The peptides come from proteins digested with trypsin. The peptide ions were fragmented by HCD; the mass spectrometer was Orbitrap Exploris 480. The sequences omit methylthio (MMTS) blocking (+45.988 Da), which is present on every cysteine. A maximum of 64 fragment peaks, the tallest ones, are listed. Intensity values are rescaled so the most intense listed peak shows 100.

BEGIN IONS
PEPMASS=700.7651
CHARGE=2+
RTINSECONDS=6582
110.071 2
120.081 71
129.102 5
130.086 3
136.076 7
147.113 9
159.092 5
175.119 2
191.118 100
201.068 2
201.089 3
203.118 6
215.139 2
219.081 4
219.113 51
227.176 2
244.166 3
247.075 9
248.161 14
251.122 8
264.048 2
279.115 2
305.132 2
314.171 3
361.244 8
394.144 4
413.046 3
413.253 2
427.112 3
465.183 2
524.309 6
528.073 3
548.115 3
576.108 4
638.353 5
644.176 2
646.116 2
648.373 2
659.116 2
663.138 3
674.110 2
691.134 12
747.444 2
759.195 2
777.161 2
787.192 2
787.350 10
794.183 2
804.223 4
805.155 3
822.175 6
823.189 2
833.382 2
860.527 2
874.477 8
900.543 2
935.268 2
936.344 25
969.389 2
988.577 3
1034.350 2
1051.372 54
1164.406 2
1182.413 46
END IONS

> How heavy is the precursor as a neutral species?
Neutral mass = 2 × (m/z − 1.00728) = 1399.516 Da.

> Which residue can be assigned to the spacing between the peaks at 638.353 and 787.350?
The residue mass of cysteine (C) with methylthio (MMTS) blocking is 148.997, which matches the gap of 148.997.

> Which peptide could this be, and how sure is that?
AFMDCCNYITK (0.99)

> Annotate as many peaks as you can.
ion	m/z
y1	147.113
y2	248.161
y3	361.244
y4	524.309
y5	638.353
y6	787.350
y7	936.344
y8	1051.372
y9	1182.413
b2	219.113
b4	465.183
y1-18	129.102
y1-17	130.086
y8-17	1034.350
y9-18	1164.406
a2	191.118
int IT	215.139
int MD-28	219.081
int MD	247.075
int FM-28	251.122
int CN	264.048
int FM	279.115
int FMD	394.144
int CCN	413.046
int CNY	427.112
int DCCN	528.073
int CCNY	576.108
immonium F	120.081
immonium Y	136.076

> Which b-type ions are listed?
b2 and b4.

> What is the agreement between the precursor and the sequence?
The error is +3.8 ppm, given a calculated m/z of 700.7624.